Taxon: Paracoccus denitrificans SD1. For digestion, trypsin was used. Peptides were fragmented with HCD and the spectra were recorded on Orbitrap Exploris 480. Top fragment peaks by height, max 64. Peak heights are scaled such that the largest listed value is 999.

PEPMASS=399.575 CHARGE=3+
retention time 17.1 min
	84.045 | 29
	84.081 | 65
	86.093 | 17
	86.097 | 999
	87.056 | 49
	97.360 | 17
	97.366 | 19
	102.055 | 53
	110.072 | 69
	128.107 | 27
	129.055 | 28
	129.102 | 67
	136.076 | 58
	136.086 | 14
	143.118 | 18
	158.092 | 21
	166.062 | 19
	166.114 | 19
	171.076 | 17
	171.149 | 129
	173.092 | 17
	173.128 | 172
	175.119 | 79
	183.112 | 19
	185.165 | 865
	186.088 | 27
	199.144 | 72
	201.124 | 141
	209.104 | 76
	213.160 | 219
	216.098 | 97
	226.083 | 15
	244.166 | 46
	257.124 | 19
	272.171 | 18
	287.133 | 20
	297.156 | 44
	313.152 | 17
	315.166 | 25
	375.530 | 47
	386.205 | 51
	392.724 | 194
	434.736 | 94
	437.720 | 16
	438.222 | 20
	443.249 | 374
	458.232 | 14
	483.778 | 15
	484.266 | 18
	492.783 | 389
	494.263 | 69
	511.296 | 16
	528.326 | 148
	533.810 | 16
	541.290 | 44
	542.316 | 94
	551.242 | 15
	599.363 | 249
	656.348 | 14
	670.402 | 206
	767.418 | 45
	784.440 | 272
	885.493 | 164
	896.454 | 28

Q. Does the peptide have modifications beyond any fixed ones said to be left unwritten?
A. Negative.

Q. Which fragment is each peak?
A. Imm-Q-17 (84.045); Imm-K-17 (84.081); Imm-L/I (86.097); Imm-N (87.056); y1-18 (129.102); int NA-28 (158.092); int VV-28 (171.149); int VT-28 (173.128); int VT-18 (183.112); a2 (185.165); int NA (186.088); int VV (199.144); int VT (201.124); b2 (213.160); int TN (216.098); y2 (244.166); int NAA (257.124); int TNA (287.133); int VTN-18 (297.156); int VTN (315.166); int VTNA (386.205); y7^2 (392.724); y8-17^2 (434.736); y8^2 (443.249); y9-18^2 (483.778); y9-17^2 (484.266); y9^2 (492.783); y4-17 (511.296); y4 (528.326); y10^2 (542.316); y5 (599.363); y6 (670.402); y7-17 (767.418); y7 (784.440); y8 (885.493)

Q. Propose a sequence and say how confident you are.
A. LVVTNAAQRPK
Estimated probability: 0.99

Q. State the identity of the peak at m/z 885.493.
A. m/z 885.493 is assigned as y8, that is, the last 8 residues (TNAAQRPK), charge 1+.

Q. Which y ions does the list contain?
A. y2, y4, y5, y6, y7, y8, y9 and y10.